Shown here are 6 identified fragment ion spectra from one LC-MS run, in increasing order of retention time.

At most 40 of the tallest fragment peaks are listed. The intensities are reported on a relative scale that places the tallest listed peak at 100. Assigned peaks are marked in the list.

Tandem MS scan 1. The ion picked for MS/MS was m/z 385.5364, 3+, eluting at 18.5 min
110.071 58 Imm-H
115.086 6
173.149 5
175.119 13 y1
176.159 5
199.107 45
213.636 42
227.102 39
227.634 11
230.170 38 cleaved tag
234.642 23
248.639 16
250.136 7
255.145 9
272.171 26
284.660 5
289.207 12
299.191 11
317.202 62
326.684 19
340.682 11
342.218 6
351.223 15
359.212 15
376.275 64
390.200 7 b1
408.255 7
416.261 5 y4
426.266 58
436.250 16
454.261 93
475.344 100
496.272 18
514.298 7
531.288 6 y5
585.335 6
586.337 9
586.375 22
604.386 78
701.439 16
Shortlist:
1. (tmt)-C(cam)HPDLAGR (prob. 90%)
Molecular formula: C45[13C]4H80N15[15N]O14S
Cleavages seen: 4 of 7
Source protein: 2-oxo-4-hydroxy-4-carboxy-5-ureidoimidazoline decarboxylase (Urad, Q283N4)
Protein's organism: Mus musculus
Order taken from the database: H2-P3, L5-G7

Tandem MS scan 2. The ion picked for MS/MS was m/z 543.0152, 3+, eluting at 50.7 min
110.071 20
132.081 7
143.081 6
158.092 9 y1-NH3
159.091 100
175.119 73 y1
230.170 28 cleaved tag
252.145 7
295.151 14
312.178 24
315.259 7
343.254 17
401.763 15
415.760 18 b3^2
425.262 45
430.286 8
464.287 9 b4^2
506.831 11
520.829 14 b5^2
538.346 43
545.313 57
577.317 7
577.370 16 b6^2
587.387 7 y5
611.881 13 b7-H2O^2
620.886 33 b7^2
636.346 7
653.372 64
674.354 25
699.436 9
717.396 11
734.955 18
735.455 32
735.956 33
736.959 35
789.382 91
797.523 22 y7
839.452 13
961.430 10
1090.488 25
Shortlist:
1. (tmt)-NK(tmt)EPILSVLR (prob. 99%)
Molecular formula: C68[13C]8H133N17[15N]2O19
Cleavages seen: 6 of 9
Source protein: Methyltransferase-like 26 (Mettl26, Q9DCS2)
Protein's organism: Mus musculus
Order taken from the database: N1-E3, V8-L9
Likely also present: (tmt)-ISDEDWDIIHR (3+), giving 312.18 (y2); 425.26 (y3); 430.29 (b2); 538.35 (y4); 545.31 (b3); 653.37 (y5); 674.35 (b4); 789.38 (b5); 839.45 (y6); 1090.49 (b7)

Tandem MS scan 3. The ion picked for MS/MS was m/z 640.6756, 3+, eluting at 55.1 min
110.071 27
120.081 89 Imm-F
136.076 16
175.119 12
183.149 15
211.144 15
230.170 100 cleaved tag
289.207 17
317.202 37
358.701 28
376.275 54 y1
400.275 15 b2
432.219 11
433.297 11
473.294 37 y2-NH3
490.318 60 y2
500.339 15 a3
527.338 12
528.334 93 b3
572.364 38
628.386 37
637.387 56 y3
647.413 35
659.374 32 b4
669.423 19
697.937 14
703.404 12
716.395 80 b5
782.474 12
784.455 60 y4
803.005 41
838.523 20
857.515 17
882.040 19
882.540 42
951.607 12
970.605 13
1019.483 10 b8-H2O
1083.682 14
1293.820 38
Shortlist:
1. (tmt)-AVQMGM(ox)SSVFFNK(tmt) (prob. 99%)
Molecular formula: C80[13C]8H140N18[15N]2O23S2
Cleavages seen: 8 of 12
Source protein: Cytosolic 10-formyltetrahydrofolate dehydrogenase (Aldh1l1, Q8R0Y6)
Protein's organism: Mus musculus
Order taken from the database: A1-V2, M6-V9
Likely also present: (tmt)-SPLTPILLGNPGRK(tmt) (3+), giving 527.34 (b3); 628.39 (b4); 838.52 (b6); 857.52 (y6); 951.61 (b7); 970.61 (y7); 1083.68 (y8); 1293.82 (y10)

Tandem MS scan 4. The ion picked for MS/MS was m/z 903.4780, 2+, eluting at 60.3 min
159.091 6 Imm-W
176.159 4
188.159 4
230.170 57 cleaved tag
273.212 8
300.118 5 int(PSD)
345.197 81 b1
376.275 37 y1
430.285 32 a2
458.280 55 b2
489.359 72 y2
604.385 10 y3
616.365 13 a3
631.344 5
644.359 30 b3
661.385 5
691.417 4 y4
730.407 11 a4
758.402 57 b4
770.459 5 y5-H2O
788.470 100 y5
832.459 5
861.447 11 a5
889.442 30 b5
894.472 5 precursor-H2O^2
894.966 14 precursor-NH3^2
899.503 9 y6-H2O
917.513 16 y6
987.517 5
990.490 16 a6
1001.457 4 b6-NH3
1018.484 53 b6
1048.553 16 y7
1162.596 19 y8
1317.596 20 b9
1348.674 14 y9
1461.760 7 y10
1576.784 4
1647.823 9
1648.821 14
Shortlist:
1. (tmt)-DIWNMEPSDLK(tmt) (prob. 99%)
Molecular formula: C75[13C]8H130N16[15N]2O24S
Cleavages seen: 10 of 10
Source protein: Glycogen phosphorylase, liver form (Pygl, Q9ET01)
Protein's organism: Mus musculus
Order taken from the database: none

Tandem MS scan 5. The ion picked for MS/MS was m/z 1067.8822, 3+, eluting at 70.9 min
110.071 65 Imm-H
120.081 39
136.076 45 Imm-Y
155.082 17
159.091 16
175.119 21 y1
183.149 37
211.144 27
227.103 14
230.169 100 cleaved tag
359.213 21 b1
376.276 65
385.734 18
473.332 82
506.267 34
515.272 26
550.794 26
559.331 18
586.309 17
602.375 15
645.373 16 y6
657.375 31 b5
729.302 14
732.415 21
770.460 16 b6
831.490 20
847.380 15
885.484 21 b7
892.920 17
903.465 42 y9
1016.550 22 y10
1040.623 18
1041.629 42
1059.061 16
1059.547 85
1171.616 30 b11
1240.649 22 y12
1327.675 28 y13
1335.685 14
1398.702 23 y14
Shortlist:
1. (tmt)-ELGGAIDSGAAYVLEQASSHIGNSTQAAVR (prob. 90%)
Molecular formula: C133[13C]4H222N39[15N]O48
Cleavages seen: 12 of 29
Source protein: Atlastin-3 (Atl3, Q91YH5)
Protein's organism: Mus musculus
Order taken from the database: L2-A5, S8-A11, Y12-Q16, S19-H20, G22-S24, T25-V29

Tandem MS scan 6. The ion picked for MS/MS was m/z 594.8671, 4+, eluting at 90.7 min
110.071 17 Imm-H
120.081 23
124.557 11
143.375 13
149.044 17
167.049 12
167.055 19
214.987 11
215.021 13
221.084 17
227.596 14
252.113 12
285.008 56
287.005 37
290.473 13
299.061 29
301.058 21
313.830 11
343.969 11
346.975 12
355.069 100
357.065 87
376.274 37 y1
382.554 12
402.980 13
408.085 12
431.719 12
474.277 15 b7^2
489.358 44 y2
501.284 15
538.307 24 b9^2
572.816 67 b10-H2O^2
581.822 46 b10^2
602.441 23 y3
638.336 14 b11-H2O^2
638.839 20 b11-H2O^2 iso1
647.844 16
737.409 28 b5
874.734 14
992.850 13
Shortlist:
1. (tmt)-AHVEAPIAGSMILAAILLK(tmt) (prob. 90%)
Molecular formula: C104[13C]8H192N24[15N]2O27S
Cleavages seen: 7 of 18
Order taken from the database: A1-A5, P6-I7, A8-G9, M11-I16

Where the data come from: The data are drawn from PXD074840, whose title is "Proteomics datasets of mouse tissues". The sample originates from Mus musculus. Sample conditions: strain: C57BL/6N; sex: male and female mixed in TMT set. The digestion used trypsin. Acquired on Orbitrap Exploris 240 with HCD.